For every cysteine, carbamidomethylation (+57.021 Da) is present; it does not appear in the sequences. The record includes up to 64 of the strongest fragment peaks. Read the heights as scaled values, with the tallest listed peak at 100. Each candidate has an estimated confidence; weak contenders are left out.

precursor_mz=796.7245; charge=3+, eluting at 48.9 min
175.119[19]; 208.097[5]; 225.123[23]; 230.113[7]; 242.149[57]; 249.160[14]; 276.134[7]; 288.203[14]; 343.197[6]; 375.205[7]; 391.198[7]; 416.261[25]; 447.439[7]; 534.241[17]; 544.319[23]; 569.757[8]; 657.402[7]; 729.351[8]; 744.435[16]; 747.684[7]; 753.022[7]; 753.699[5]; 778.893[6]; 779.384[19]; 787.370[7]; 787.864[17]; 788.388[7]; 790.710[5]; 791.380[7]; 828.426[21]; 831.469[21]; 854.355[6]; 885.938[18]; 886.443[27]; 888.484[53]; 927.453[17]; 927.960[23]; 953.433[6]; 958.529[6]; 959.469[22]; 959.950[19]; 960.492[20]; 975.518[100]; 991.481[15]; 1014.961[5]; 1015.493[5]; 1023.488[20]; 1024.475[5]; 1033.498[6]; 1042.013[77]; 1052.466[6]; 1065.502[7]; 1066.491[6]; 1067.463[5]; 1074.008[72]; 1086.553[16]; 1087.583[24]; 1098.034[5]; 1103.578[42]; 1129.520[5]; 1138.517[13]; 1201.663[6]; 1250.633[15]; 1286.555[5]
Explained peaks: 175.119 y1 +R; 288.203 y2 +L; 416.261 y4 +GA; 544.319 y5 +Q; 657.402 y6 +I; 744.435 y7 +S; 831.469 y8 +S; 888.484 y9 +G; 975.518 y10 +S; 1103.578 y11 +Q; 1250.633 y12 +F; 885.938 y17^2+; 959.469 y18^2+ +M[+15.9949]; 1023.488 y19^2+ +Q; 1074.008 y20^2+ +T; 242.149 b2 +IQ; 343.197 b3 +T; 854.355 b7; 953.433 b8 +V; 1067.463 b9 +N; 1138.517 b10 +A; 1086.553 y11-NH3; 927.453 y18-CH4SO^2+; 991.481 y19-CH4SO^2+; 1014.961 y19-NH3^2+; 1042.013 y20-CH4SO^2+; 1065.502 y20-NH3^2+; 1129.520 y21-NH3^2+; 225.123 b2-NH3; 790.710 precursor-H2O^3+; 230.113 internal QT; 276.134 internal FQ; 886.443 y17^2+ M+1; 927.960 y18-CH4SO^2+ M+1
Rank 1: IQTQM[+15.9949]DVVNAFQSGSSIQGALR plus a sodium ion in place of a proton (+21.982 Da), site not determined
ID confidence: 0.90
From protein: ATPase, Ca++ transporting, plasma membrane 1 (Atp2b1, A0A1W2P772)
Species: Mus musculus

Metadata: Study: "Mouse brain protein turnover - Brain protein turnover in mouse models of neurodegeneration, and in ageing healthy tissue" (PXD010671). The sample was prepared from Mus musculus. The sample: medium: heavy lysine (13C6-lysine) diet. The protease here was trypsin. These are HCD spectra acquired on Q Exactive.